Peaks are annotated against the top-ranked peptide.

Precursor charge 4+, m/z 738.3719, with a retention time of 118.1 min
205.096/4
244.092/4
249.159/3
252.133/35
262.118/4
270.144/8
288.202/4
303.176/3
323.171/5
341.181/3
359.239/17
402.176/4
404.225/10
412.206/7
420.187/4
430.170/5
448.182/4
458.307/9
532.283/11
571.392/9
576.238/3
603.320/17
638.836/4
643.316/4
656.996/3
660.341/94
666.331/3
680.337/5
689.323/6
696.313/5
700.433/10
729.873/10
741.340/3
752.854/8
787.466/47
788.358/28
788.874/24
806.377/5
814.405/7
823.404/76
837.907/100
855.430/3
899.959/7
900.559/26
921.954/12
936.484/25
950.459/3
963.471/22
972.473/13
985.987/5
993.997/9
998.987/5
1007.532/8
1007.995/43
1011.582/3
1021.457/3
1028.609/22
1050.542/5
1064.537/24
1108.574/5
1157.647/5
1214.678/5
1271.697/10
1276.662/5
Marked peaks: b(15)++ = 837.91 | y(6) = 660.34 | y(7) = 823.40 | b(19)++ = 1008.00 | int(PAT-H2O) = 252.13 | y(8) = 936.48 | b(20)++ = 1064.54 | b(18)-H2O++ = 963.47 | y(5) = 603.32 | b(18)++ = 972.47 | b(17)++ = 921.95 | y(4) = 532.28 | y(3) = 404.23 | int(PAT) = 270.14 | y(9) = 1007.53 | b(13)++ = 752.85 | y(7)++ = 412.21 | y(12) = 1276.66 | b(12)++ = 696.31 | y(7)-NH3 = 806.38 | b(19)-H2O++ = 998.99 | y(10) = 1108.57 | y(6)-NH3 = 643.32 | int(YGAQ) = 420.19 | y(12)++ = 638.84 | int(PATA) = 341.18 | y(2) = 303.18 | b(7)-NH3 = 855.43
Leading candidate: TDTRIERDSMGELAVPATALYGAQTQR (confidence 90%)
PTMs: none; Error: -1.0 ppm; Bond coverage: 12 of 26; Organism: Pseudomonas aeruginosa; Residues the ladder does not order: T1-E12, A14-V15, P16-A17, Q26-R27

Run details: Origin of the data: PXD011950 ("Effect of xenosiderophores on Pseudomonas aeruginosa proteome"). The biological material was derived from Pseudomonas aeruginosa PAO1. Recorded for this sample: strain: PAO1; material: cell lysate; medium: iron-starvation medium. Protein cleavage by trypsin. Recorded on Q Exactive.